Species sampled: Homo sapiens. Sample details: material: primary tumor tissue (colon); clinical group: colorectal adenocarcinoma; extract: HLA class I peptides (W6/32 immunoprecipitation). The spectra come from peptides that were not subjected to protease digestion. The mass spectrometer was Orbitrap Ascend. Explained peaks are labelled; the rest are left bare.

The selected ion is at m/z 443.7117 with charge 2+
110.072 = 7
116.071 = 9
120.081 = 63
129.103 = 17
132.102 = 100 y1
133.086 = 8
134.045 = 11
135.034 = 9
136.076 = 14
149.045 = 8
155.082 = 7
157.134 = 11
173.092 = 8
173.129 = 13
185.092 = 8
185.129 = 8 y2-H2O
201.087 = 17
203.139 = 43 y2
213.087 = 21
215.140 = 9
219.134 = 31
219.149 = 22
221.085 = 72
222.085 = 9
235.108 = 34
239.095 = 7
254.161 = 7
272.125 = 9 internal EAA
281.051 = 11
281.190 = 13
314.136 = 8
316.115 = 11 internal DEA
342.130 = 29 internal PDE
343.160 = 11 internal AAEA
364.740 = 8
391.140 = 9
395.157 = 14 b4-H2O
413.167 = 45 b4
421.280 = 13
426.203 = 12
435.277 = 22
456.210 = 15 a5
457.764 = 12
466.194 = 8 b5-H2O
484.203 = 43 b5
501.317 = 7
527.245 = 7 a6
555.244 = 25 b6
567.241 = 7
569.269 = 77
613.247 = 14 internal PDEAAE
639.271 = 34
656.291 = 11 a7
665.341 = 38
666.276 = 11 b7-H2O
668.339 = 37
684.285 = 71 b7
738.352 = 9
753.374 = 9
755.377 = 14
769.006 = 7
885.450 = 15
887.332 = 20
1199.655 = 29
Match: APDEAAEAL [almost certain, 99%]
Molecular formula: C37H59N9O16; Theoretical neutral mass: 885.4080 Da; Matched intensity: 36%; Bonds covered: 5 of 8; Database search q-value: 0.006; Protein match: EF-hand domain-containing protein D2 (EFHD2, Q96C19); Protein's organism: Homo sapiens; Neutral mass: 885.409 Da; Residues the ladder does not order: A1-E4